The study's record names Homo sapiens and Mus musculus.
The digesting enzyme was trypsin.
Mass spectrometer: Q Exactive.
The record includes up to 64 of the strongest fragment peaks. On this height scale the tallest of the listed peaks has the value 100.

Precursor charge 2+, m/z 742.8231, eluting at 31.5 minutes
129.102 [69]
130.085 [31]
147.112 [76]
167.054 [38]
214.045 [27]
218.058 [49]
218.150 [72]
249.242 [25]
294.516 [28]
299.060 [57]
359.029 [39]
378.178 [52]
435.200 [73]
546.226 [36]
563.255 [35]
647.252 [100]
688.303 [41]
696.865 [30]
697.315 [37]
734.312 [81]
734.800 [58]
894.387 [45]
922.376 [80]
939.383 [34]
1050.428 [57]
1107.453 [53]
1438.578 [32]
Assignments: 147.112 is y1 +K | 218.150 is y2 +A | 378.178 is y3 +C[Carbamidomethyl] | 435.200 is y4 +G | 563.255 is y5 +Q | 218.058 is b2 +GC[Carbamidomethyl] | 647.252 is b6 | 922.376 is b8 +FQ | 1050.428 is b9 +Q | 1107.453 is b10 +G | 129.102 is y1-18 | 130.085 is y1-17 | 546.226 is y5-17 | 894.387 is a8
Candidate: GC[Carbamidomethyl]GRTDFQQGC[Carbamidomethyl]AK
ID confidence: high
Close rivals: none
Modified residues: carbamidomethylation on C2 and carbamidomethylation on C11
Molecular formula: C58H93N21O21S2
Monoisotopic mass: 1483.6296 Da
Precursor mass error: +1.4 ppm
Explained intensity: 61%
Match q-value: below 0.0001
Measured neutral mass: 1483.632 Da
Residues whose order the peaks leave open: G1-C2, G3-D6, F7-Q8